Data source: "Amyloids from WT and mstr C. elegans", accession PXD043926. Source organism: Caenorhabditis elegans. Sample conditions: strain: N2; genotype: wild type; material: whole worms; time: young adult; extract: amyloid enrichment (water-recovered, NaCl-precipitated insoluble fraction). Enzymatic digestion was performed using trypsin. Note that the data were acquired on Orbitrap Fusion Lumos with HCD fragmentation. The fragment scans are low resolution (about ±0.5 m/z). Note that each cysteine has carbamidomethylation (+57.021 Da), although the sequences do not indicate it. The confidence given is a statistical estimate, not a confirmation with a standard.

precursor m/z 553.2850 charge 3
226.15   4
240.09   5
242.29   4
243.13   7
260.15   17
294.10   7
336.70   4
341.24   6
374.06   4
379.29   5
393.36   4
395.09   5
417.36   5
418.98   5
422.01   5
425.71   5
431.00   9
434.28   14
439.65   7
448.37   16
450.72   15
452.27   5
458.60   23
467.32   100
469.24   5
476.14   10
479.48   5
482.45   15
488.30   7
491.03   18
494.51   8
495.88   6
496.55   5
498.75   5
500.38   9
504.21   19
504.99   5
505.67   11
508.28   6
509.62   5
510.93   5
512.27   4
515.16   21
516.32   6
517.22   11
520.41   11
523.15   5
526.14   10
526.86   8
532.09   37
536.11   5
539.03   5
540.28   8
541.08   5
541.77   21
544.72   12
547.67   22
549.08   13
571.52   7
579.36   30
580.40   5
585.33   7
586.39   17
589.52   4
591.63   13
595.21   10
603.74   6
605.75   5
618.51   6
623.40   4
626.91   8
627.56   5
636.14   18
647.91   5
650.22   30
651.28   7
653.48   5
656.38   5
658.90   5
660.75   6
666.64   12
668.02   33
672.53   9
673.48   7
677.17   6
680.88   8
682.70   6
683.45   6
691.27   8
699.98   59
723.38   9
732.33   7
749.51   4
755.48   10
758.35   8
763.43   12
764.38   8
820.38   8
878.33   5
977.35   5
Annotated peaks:
m/z 294.10: y2 +M[Oxidation]K
m/z 579.36: y5 +PST
m/z 650.22: y6 +A
m/z 763.43: y7 +L
m/z 450.72: y8^2 +H
m/z 636.14: y11^2 +EIQ
m/z 699.98: y12^2 +K
m/z 467.32: y12^3
m/z 260.15: b2 +MQ
m/z 517.22: b4 +KE
m/z 758.35: b6 +IQ
m/z 448.37: b7^2 +H
m/z 540.28: b9^2 +LA
m/z 243.13: b2-17
m/z 580.40: y5 isotope
m/z 651.28: y6 isotope
Assignment: MQKEIQHLAPSTM[Oxidation]K
Estimated probability: 0.99
Mods: oxidation on M13; Calculated monoisotopic mass: 1656.8327 Da; Mass error: +0.3 ppm; Explained intensity: 33%; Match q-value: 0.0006; Source protein: Actin (act-5, O45815); Protein positions: 313-326; Taxon: Caenorhabditis elegans; Measured neutral mass: 1656.833 Da; Order not shown by the fragments: M1-Q2, I5-Q6, P10-T12, M13-K14